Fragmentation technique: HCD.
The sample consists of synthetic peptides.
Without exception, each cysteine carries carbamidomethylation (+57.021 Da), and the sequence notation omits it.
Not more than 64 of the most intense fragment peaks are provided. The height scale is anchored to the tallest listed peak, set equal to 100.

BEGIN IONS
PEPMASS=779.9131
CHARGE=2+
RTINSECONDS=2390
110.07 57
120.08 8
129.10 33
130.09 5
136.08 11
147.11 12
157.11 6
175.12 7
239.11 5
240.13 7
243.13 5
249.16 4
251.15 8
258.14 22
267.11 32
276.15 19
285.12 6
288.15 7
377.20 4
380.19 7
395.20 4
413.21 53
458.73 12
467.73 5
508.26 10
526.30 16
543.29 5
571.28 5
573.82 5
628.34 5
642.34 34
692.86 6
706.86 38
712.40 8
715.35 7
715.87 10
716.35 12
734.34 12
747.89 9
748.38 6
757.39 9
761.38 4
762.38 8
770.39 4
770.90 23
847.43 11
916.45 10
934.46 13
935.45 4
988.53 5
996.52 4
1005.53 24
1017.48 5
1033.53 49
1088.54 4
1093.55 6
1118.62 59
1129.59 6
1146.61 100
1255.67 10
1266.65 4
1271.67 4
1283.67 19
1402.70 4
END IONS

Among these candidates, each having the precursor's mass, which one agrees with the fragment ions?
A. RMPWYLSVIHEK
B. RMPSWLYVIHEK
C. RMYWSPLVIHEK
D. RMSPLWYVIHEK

Answer: A
b and y ions with a match: 17 for A, 15 for B, 15 for C and 15 for D.

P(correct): 0.99
Matched peaks: 147.11: y1; 276.15: y2; 413.21: y3; 526.30: y4; 712.40: y6; 1271.67: y10; 288.15: b2; 571.28: b4; 734.34: b5; 847.43: b6; 934.46: b7; 467.73: b7++; 1033.53: b8; 1146.61: b9; 1283.67: b10; 642.34: b10++; 706.86: b11++; 129.10: y1-H2O; 130.09: y1-NH3; 258.14: y2-H2O; 395.20: y3-H2O; 692.86: y11-H2O++; 916.45: b7-H2O; 458.73: b7-H2O++; 508.26: b8-H2O++; 1129.59: b9-NH3; 1266.65: b10-NH3; 1005.53: a8; 1118.62: a9; 1255.67: a10; 770.90: prec-H2O++; 239.11: int(HE-CO); 251.15: int(IH); 267.11: int(HE); 380.19: int(IHE); 110.07: imm(H); 136.08: imm(Y)